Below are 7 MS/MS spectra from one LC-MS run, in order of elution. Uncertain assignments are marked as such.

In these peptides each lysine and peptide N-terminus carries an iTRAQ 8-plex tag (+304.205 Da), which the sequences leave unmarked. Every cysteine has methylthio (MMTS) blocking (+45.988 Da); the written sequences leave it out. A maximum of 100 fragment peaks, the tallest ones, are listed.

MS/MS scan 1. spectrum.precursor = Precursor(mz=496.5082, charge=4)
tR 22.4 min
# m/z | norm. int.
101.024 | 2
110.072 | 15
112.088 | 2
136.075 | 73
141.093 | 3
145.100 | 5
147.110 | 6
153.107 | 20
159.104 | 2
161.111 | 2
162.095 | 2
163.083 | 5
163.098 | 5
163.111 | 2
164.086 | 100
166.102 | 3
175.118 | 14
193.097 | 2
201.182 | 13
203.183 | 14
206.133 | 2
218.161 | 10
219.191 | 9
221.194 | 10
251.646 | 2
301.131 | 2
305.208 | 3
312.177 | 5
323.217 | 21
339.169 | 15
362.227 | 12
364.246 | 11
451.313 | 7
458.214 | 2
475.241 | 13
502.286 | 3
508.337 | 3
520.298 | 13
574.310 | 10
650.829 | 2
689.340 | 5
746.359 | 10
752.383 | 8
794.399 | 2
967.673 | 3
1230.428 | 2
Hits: unknown
Precursor neutral mass: 1982.004 Da

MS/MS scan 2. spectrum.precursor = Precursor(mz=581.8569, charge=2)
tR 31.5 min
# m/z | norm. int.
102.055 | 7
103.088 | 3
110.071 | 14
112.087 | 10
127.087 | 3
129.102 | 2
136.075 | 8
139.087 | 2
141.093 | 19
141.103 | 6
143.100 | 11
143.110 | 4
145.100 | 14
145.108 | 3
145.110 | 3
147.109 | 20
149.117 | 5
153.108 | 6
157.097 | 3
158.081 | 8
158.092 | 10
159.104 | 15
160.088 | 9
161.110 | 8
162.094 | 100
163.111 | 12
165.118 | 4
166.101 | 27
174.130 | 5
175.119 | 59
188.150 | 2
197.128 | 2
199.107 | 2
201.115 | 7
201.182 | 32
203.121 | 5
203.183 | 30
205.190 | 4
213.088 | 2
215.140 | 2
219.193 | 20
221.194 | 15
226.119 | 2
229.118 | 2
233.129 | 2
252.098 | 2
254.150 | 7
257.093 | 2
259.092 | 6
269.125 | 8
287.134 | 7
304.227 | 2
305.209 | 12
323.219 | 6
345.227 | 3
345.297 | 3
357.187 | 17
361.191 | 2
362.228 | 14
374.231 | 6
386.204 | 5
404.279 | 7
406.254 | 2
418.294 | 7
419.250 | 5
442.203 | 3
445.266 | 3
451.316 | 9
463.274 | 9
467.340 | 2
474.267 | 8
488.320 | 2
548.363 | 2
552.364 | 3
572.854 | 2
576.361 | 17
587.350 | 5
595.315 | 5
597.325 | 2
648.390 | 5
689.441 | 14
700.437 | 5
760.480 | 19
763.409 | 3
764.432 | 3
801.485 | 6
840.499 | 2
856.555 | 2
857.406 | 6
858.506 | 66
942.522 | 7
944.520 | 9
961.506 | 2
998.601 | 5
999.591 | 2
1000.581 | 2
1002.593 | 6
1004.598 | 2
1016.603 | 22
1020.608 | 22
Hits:
1. SALLADIR - 0.50
Precursor neutral mass: 1161.699 Da
Fragment matches:
* 112.087 = R-NH3 immonium
* 158.092 = y(1)-NH3
* 175.119 = y(1)
* 305.209 = tag ion
* 386.204 = y(3)-NH3
* 445.266 = b(2)-H2O
* 463.274 = b(2)
* 474.267 = y(4)
* 548.363 = a(3)
* 572.854 = p-H2O^2+
* 576.361 = b(3)
* 587.350 = y(5)
* 689.441 = b(4)
* 700.437 = y(6)
* 760.480 = b(5)

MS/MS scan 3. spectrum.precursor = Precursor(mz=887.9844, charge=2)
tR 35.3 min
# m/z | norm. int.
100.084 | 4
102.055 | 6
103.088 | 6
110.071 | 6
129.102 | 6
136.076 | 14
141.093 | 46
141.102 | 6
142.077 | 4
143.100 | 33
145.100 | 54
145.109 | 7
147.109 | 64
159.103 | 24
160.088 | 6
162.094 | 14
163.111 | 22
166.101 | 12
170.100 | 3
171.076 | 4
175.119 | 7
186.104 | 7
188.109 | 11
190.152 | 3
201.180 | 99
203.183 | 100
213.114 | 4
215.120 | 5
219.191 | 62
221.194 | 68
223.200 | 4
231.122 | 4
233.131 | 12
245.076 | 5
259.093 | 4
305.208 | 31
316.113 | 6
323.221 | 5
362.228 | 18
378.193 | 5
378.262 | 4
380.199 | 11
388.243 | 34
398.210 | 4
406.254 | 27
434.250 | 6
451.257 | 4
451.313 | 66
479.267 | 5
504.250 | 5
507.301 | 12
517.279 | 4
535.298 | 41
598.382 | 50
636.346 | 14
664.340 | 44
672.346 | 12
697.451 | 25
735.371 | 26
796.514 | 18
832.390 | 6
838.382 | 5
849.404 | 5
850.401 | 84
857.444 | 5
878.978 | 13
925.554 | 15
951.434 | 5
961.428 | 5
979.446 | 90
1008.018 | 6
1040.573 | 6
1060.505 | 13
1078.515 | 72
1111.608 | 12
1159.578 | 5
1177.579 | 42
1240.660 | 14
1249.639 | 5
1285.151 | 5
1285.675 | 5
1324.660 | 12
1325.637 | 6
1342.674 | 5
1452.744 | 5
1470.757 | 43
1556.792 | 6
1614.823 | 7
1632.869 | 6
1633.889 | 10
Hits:
1. TEEADEVVFK - 0.99
Formula: C65[13C]14H127N17[15N]2O26 | Precursor neutral mass: 1773.954 Da
Fragment matches:
* 102.055 = E immonium
* 245.076 = DE internal
* 305.208 = tag ion
* 316.113 = EAD internal
* 378.262 = a(1)
* 406.254 = b(1)
* 451.313 = y(1)
* 507.301 = a(2)
* 517.279 = b(2)-H2O
* 535.298 = b(2)
* 598.382 = y(2)
* 636.346 = a(3)
* 664.340 = b(3)
* 697.451 = y(3)
* 735.371 = b(4)
* 796.514 = y(4)
* 832.390 = b(5)-H2O
* 850.401 = b(5)
* 878.978 = p-H2O^2+
* 925.554 = y(5)
* 961.428 = b(6)-H2O
* 979.446 = b(6)
* 1040.573 = y(6)
* 1060.505 = b(7)-H2O
* 1078.515 = b(7)
* 1111.608 = y(7)
* 1159.578 = b(8)-H2O
* 1177.579 = b(8)
* 1240.660 = y(8)
* 1324.660 = b(9)

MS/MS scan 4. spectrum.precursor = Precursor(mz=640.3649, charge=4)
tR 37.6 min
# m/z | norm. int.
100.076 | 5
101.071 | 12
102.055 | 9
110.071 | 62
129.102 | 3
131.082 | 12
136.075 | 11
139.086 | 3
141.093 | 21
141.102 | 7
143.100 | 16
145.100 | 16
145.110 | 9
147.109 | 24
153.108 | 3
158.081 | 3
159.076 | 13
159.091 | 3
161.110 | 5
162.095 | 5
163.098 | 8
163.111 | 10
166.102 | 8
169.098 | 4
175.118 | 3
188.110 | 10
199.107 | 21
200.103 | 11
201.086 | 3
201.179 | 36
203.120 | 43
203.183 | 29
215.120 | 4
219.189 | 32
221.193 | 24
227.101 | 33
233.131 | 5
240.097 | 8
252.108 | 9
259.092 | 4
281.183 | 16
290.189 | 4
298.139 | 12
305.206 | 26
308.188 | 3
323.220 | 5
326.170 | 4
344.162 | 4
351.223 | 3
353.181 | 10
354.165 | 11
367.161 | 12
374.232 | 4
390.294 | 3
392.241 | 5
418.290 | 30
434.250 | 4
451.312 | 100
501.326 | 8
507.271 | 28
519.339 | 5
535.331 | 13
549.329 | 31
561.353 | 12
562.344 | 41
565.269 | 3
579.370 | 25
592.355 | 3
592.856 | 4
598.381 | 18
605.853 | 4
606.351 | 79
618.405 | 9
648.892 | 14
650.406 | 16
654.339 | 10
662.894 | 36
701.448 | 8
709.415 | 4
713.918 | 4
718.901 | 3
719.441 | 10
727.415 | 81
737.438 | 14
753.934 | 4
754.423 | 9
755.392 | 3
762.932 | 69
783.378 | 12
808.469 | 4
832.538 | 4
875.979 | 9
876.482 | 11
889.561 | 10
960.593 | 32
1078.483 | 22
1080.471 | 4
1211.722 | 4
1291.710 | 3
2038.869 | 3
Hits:
1. ITVTLGAHNIEAPEASAQK - 0.99
Formula: C98[13C]14H188N30[15N]2O35 | Precursor neutral mass: 2557.430 Da
Fragment matches:
* 101.071 = Q immonium
* 102.055 = E immonium
* 110.071 = H immonium
* 131.082 = AS-CO internal
* 159.076 = AS internal
* 199.107 = PE-CO internal
* 200.103 = AQ internal
* 201.086 = EA internal
* 227.101 = PE internal
* 252.108 = HN internal
* 290.189 = y(2)^2+
* 298.139 = EAP internal
* 390.294 = a(1)
* 418.290 = b(1)
* 451.312 = y(1)
* 501.326 = b(2)-H2O
* 519.339 = b(2)
* 549.329 = b(8)^2+
* 562.344 = y(2)-NH3
* 579.370 = y(2)
* 606.351 = b(9)^2+
* 618.405 = b(3)
* 650.406 = y(3)
* 662.894 = b(10)^2+
* 701.448 = b(4)-H2O
* 718.901 = b(11)-NH3^2+
* 727.415 = b(11)^2+
* 737.438 = y(4)
* 753.934 = b(12)-H2O^2+
* 754.423 = b(12)-NH3^2+
* 762.932 = b(12)^2+
* 808.469 = y(5)
* 832.538 = b(5)
* 875.979 = b(14)^2+
* 876.482 = b(14)^2+ 13C
* 889.561 = b(6)
* 960.593 = b(7)

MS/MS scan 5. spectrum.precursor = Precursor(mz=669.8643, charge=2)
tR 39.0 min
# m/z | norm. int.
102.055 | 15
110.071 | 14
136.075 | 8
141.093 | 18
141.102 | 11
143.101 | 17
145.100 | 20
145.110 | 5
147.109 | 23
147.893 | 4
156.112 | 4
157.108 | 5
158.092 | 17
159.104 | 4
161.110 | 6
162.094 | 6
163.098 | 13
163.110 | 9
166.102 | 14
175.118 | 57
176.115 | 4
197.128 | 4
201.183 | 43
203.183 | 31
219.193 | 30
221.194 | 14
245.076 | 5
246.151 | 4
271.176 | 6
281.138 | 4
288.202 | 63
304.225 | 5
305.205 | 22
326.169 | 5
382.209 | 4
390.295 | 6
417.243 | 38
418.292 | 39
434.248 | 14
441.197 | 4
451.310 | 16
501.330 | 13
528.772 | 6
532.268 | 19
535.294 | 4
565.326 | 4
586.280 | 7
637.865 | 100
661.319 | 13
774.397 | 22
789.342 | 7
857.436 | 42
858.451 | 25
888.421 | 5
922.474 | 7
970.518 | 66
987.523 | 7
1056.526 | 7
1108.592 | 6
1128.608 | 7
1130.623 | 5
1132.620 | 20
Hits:
1. LM(ox)IEDELR - 0.98
Formula: C50[13C]7H99N14[15N]O19S | Precursor neutral mass: 1337.714 Da
Fragment matches:
* 102.055 = E immonium
* 157.108 = y(1)-H2O
* 158.092 = y(1)-NH3
* 175.118 = y(1)
* 271.176 = y(2)-NH3
* 288.202 = y(2)
* 390.295 = a(1)
* 417.243 = y(3)
* 418.292 = b(1)
* 501.330 = b(2)-CH4SO
* 532.268 = y(4)
* 565.326 = b(2)
* 637.865 = p-CH4SO^2+
* 661.319 = y(5)
* 774.397 = y(6)
* 857.436 = y(7)-CH4SO
* 922.474 = b(5)
* 987.523 = b(6)-CH4SO

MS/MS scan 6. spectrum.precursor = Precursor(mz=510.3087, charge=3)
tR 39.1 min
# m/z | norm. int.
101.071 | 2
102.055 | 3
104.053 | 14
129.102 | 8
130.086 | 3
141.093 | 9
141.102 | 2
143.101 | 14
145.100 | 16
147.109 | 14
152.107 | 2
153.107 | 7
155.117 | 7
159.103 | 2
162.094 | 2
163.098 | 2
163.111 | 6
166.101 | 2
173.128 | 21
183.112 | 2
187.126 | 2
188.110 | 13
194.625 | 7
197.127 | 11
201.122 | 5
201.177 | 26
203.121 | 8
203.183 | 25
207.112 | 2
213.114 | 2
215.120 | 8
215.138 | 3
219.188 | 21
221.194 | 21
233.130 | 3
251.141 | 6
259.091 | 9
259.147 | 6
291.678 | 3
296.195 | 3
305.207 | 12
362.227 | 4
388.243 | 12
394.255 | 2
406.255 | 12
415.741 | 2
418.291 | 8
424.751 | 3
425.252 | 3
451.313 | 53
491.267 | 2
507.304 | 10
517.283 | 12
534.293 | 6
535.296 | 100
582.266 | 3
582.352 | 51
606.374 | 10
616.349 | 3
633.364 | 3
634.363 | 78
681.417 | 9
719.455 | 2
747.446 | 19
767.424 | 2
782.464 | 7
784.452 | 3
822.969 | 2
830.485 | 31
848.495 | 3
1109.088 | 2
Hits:
1. TEVLTVMK - 0.99
Formula: C54[13C]14H121N15[15N]2O19S | Precursor neutral mass: 1527.904 Da
Fragment matches:
* 104.053 = M immonium
* 173.128 = TV-CO internal
* 183.112 = TV-H2O internal
* 197.127 = LT-H2O internal
* 201.122 = TV internal
* 215.138 = LT internal
* 291.678 = y(2)^2+
* 305.207 = tag ion
* 406.255 = b(1)
* 451.313 = y(1)
* 507.304 = a(2)
* 517.283 = b(2)-H2O
* 535.296 = b(2)
* 582.352 = y(2)
* 606.374 = a(3)
* 616.349 = b(3)-H2O
* 634.363 = b(3)
* 681.417 = y(3)
* 719.455 = a(4)
* 747.446 = b(4)
* 782.464 = y(4)
* 830.485 = b(5)-H2O
* 848.495 = b(5)

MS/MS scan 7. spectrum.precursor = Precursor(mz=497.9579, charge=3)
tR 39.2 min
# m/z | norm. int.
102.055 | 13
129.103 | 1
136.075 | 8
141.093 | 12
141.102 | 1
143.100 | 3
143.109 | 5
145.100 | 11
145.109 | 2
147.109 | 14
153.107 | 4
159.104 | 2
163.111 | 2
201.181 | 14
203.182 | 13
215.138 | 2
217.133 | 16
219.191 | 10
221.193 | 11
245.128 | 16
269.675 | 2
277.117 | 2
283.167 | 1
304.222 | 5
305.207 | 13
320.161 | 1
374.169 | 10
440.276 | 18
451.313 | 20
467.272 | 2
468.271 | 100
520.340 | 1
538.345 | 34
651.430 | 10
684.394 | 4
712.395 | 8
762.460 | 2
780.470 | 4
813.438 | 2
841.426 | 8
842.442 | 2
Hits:
1. YPFELSK - 0.85
Formula: C57[13C]14H110N14[15N]2O18 | Precursor neutral mass: 1490.852 Da
Fragment matches:
* 102.055 = E immonium
* 136.075 = Y immonium
* 217.133 = PF-CO internal
* 245.128 = PF internal
* 269.675 = y(2)^2+
* 277.117 = FE internal
* 305.207 = tag ion
* 374.169 = PFE internal
* 440.276 = a(1)
* 451.313 = y(1)
* 468.271 = b(1)
* 520.340 = y(2)-H2O
* 538.345 = y(2)
* 651.430 = y(3)
* 684.394 = a(3)
* 712.395 = b(3)
* 762.460 = y(4)-H2O
* 780.470 = y(4)
* 813.438 = a(4)
* 841.426 = b(4)

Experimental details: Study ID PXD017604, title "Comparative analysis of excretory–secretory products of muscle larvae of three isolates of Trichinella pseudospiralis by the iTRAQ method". The sample was obtained from Trichinella pseudospiralis. Excretory-secretory products of muscle larvae from three geographic isolates of Trichinella pseudospiralis (Russia, USA, Australia) were compared by iTRAQ-based quantitative proteomics. Each isolate was labelled with two iTRAQ channels, and all six were pooled, so every run holds all isolates. Conditions of this sample: material: excretory-secretory products of muscle larvae; time: muscle larva stage; isolates mixed: USA, Australia, Russia (2 channels each). Cleavage enzyme: trypsin. Instrument of acquisition: Q Exactive.